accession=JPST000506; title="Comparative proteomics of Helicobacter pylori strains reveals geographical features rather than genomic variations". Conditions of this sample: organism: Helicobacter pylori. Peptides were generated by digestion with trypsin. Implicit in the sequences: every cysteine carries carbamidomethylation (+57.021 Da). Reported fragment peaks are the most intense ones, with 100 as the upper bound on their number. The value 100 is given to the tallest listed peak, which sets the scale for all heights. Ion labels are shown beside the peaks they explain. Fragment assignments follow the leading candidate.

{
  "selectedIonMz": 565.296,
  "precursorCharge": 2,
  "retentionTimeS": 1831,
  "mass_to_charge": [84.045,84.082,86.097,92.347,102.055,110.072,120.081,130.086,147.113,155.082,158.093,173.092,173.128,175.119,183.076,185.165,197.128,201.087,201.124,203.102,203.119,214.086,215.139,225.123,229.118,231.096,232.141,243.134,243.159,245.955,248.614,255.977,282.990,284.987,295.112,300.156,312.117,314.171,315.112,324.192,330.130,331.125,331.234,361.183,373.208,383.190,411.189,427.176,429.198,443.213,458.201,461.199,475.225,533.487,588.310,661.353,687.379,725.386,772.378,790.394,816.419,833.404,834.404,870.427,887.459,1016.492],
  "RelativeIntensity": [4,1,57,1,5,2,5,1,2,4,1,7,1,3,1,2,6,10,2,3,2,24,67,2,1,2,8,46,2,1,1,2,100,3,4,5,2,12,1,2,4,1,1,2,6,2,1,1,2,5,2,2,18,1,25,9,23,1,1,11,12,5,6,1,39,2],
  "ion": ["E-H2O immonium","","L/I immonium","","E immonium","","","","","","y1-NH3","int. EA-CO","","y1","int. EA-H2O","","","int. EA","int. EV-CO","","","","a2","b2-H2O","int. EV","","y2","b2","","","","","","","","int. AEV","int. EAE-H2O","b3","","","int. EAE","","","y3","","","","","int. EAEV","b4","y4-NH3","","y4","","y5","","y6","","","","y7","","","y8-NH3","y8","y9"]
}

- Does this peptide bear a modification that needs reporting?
  No reportable modification.

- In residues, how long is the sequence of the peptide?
  The peptide has 10 residues.

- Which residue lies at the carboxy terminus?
  R, that is, arginine.

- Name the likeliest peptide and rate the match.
  IEAEVINEGR (99%)